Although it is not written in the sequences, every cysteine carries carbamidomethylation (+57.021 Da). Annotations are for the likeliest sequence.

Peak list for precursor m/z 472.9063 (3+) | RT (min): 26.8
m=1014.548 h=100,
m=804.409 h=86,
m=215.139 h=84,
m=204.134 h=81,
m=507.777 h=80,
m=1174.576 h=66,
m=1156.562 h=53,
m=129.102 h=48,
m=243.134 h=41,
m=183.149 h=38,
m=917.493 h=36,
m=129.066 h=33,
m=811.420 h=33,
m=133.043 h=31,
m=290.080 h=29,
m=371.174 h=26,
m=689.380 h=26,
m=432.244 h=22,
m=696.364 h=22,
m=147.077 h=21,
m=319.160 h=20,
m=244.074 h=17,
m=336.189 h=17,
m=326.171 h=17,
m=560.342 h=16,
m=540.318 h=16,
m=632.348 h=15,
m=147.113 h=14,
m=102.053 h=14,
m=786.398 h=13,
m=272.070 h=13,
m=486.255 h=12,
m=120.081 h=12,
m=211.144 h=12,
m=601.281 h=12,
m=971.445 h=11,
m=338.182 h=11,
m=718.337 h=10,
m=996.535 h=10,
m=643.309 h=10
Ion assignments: y1 = 147.113 | y2 = 204.134 | y3 = 319.160 | y4 = 432.244 | y5 = 560.342 | y6 = 689.380 | y7 = 804.409 | y8 = 917.493 | y9 = 1014.548 | y9 2+ = 507.777 | y10 = 1174.576 | b2 = 243.134 | y1-H2O = 129.102 | y6-H2O 2+ = 336.189 | y7-H2O = 786.398 | y9-H2O = 996.535 | y10-H2O = 1156.562 | y11-H2O 2+ = 643.309 | a2 = 215.139 | int. PI-CO = 183.149 | int. PI = 211.144 | int. EC-H2O = 272.070 | int. EC = 290.080 | int. PID = 326.171 | int. CPI = 371.174 | int. IDEK = 486.255 | immonium C(cam) = 133.043
First choice: IECPIDEKIDGK
Reliability: very high
Calculated mass: 1415.6966 Da
Mass error: +0.3 ppm
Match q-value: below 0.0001
Species: Sordaria macrospora
Neutral mass: 1415.697 Da
Order taken from the database: I1-E2

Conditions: organism=Sordaria macrospora. The sample: strain: R19027 (wild type); genotype: wild type; genome: PRJNA391581; material: mycelium; time: 7 days; medium: BMM liquid medium; method: trypsin digestion, pH 8. Digestion of the proteins employed trypsin.